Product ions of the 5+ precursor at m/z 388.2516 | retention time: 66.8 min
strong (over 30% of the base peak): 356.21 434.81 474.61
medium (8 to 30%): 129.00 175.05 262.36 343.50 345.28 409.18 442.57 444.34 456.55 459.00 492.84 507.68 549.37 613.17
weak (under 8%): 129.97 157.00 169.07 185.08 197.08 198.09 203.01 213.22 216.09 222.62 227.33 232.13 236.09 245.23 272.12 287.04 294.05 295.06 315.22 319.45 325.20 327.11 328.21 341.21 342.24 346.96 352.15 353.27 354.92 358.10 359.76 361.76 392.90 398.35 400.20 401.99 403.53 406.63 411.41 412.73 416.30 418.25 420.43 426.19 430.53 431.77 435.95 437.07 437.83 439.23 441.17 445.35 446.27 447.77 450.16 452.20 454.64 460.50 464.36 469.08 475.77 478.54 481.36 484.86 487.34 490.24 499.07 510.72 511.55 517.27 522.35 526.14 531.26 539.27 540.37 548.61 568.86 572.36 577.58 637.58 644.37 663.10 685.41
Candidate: DSSKVPVKLAKVIKVLGR
Estimated confidence: secure, 99%
PTMs: none | Formula: C88H161N25O23 | Monoisotopic mass: 1936.2197 Da | Share of listed intensity explained: 34% | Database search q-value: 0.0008 | Protein: Small ribosomal subunit protein eS28A (rps2801, P0CT79) | Peptide ends: one end was not made by the enzyme | Order not shown by the fragments: D1-S2, S3-K4, P6-V7, L9-V12, G17-R18
Annotation:
* 474.61 = y13³⁺
* 507.68 = y14³⁺
* 343.50 = y6²⁺
* 613.17 = y11²⁺
* 549.37 = y10²⁺
* 444.34 = y4
* 345.28 = y3
* 409.18 = y11³⁺
* 175.05 = y1 or a2
* 232.13 = y2
* 418.25 = b4
* 517.27 = b5
* 572.36 = y5
* 445.35 = y4 isotope
* 203.01 = b2

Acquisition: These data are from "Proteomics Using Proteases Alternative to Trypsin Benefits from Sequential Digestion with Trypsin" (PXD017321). The origin of the sample is Schizosaccharomyces pombe OY26. Sample details: strain: oy26; material: whole cell lysate; extract: in-gel digest with AspN. Proteins were cut into peptides with Asp-N. Instrument: LTQ Orbitrap Elite (fragmentation by CID). MS2 resolution: low (0.5 m/z tolerance).